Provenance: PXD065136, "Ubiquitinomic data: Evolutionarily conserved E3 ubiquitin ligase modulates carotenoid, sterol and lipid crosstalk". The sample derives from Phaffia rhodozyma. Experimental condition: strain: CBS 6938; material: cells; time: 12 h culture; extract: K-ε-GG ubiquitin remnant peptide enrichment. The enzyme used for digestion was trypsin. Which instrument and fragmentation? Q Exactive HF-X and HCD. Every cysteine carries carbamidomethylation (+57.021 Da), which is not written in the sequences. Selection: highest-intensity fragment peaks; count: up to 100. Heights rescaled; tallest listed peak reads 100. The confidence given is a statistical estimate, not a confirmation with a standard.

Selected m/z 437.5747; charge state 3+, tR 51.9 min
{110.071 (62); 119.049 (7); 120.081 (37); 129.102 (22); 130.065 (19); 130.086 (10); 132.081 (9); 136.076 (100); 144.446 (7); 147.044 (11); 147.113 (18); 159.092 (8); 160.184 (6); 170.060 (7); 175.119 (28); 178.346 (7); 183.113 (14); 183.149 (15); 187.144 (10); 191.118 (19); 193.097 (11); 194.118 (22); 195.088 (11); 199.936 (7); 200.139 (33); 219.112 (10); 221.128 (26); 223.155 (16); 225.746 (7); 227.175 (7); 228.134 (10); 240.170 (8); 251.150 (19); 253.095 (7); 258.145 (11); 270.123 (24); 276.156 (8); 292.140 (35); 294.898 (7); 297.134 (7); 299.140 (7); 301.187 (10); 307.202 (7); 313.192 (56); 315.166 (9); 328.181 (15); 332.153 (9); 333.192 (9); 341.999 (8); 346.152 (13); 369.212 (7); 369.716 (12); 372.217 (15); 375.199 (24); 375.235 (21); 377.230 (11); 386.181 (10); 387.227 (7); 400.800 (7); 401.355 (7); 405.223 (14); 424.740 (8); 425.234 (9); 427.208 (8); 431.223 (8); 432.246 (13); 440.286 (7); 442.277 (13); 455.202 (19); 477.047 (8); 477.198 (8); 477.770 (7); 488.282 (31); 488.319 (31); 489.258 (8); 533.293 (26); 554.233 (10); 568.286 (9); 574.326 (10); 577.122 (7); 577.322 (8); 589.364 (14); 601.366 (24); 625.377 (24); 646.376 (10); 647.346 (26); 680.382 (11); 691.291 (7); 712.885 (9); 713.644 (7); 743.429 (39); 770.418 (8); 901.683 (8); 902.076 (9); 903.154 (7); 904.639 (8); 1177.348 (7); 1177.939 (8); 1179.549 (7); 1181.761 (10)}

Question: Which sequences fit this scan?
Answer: YPGHIPLTGVEK, confident, 99%

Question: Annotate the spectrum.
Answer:
136.076 Y immonium
110.071 H immonium
743.429 y7
292.140 PGH internal
488.282 y9-H2O++
533.293 y5
129.102 y1-H2O
455.202 b4
147.113 y1
372.217 y7++
405.223 PGHI internal
432.246 y4
258.145 y2-H2O
574.326 y11++
646.376 y6
130.086 y1-NH3
568.286 b5
427.208 a4
276.156 y2
369.212 PLTG internal

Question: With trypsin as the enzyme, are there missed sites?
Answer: Count: 0.

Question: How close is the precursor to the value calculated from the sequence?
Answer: The theoretical m/z is 437.5750, which gives an error of -0.6 ppm.